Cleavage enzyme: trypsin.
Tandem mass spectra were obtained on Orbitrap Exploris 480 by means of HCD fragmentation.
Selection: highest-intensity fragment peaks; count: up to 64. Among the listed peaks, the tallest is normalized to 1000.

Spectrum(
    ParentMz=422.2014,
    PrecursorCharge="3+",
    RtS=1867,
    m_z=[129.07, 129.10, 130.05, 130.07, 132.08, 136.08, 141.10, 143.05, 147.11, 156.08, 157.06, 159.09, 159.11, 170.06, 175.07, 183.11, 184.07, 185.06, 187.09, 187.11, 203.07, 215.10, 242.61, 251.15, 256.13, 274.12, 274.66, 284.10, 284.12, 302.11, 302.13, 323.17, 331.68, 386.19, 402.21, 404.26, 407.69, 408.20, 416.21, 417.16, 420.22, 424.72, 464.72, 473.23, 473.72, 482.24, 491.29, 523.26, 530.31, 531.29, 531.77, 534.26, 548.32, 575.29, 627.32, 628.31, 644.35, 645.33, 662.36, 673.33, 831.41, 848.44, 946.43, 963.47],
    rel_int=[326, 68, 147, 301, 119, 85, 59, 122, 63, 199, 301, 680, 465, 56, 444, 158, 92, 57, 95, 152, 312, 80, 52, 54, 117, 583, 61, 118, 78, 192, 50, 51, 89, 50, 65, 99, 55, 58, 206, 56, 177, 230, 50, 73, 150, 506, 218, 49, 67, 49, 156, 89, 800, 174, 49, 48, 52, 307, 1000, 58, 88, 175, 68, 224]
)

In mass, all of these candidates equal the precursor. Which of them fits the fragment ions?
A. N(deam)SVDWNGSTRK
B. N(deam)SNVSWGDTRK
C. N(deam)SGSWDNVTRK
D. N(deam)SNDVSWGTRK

The answer is A. Tally of matched b and y ions: 16 for A, 5 for B, 5 for C and 5 for D.

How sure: secure, 99%
Interpreted peaks: 147.11 is y1 +K, 404.26 is y3 +TR, 491.29 is y4 +S, 548.32 is y5 +G, 274.66 is y5++, 662.36 is y6 +N, 331.68 is y6++, 848.44 is y7 +W, 424.72 is y7++, 963.47 is y8 +D, 482.24 is y8++, 531.77 is y9++ +V, 575.29 is y10++ +S, 203.07 is b2 +N(deam)S, 302.13 is b3 +V, 417.16 is b4 +D, 129.10 is y1-H2O, 530.31 is y5-H2O, 531.29 is y5-NH3, 644.35 is y6-H2O, 645.33 is y6-NH3, 323.17 is y6-NH3++, 831.41 is y7-NH3, 416.21 is y7-NH3++, 946.43 is y8-NH3, 473.23 is y8-H2O++, 473.72 is y8-NH3++, 523.26 is y9-NH3++, 185.06 is b2-H2O, 284.12 is b3-H2O, 175.07 is a2, 159.11 is int SV-CO, 187.11 is int SV, 215.10 is int VD, 274.12 is int DW-CO, 302.11 is int DW, 402.21 is int GSTR, 159.09 is W immonium